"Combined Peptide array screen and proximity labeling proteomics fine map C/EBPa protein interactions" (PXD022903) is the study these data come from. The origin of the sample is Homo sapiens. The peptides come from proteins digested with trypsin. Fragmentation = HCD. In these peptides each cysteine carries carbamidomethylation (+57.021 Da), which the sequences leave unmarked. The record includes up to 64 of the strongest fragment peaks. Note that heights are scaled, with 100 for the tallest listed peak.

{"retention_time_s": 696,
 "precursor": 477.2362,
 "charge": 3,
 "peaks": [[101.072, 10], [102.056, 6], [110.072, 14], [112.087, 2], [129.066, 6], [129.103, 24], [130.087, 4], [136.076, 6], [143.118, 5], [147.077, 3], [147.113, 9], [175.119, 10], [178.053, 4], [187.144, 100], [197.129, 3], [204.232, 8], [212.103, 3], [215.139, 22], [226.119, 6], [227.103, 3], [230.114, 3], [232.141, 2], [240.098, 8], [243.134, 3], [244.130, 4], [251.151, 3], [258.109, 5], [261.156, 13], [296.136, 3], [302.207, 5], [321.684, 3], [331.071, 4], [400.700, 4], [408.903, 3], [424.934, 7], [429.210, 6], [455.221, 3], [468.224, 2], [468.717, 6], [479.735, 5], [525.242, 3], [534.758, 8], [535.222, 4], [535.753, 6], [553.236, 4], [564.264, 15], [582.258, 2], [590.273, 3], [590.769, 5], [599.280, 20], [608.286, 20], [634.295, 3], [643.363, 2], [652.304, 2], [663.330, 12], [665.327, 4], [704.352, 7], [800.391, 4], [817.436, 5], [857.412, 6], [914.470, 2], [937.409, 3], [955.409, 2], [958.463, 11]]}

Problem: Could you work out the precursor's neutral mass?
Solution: Take the m/z, subtract 1.00728, multiply what remains by 3, and you get 1428.687 Da.

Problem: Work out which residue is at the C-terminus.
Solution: Lysine, K.

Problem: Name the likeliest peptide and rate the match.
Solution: TLEQTGHVSSENK, probability 0.99

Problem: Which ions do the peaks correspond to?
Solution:
* 101.072 = Imm-Q
* 102.056 = Imm-E
* 110.072 = Imm-H
* 129.103 = y1-H2O
* 130.087 = y1-NH3
* 147.113 = y1
* 187.144 = a2
* 197.129 = b2-H2O
* 215.139 = b2
* 230.114 = y4-H2O++
* 240.098 = EQ-H2O internal
* 243.134 = LE internal
* 244.130 = y2-NH3
* 258.109 = EQ internal
* 261.156 = y2
* 296.136 = TGH internal
* 400.700 = y7++
* 429.210 = y8++
* 479.735 = y9++
* 534.758 = y10-H2O++
* 564.264 = y5
* 599.280 = y11-H2O++
* 608.286 = y11++
* 663.330 = y6
* 800.391 = y7
* 857.412 = y8
* 958.463 = y9

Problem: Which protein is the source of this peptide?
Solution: Ras GTPase-activating-like protein IQGAP2 (IQGAP2, Q13576), residues 1380 to 1392.